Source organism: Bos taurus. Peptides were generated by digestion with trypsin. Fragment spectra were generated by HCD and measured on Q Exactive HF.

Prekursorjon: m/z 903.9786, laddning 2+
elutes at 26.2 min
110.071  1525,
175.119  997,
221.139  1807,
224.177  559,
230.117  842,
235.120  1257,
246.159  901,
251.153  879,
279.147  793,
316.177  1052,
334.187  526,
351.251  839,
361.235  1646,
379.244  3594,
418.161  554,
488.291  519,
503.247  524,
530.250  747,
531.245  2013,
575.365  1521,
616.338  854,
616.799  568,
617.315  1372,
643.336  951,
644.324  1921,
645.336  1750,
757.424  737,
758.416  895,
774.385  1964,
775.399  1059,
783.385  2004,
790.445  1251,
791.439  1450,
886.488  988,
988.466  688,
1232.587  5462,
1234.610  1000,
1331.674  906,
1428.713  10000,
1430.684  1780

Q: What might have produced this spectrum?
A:
* KIHPVPFNQEELEAR (confidence 0.99)

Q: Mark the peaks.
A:
1428.71: y12
1232.59: y10
379.24: b3
783.39: y13 2+
774.39: y13-H2O 2+
361.24: b3-H2O
110.07: Imm-H
575.37: b5
617.32: y5
235.12: HP internal
175.12: y1
1331.67: y11
246.16: y2
351.25: a3
988.47: y8
616.80: y10 2+
224.18: b2-H2O
334.19: HPV internal
488.29: y4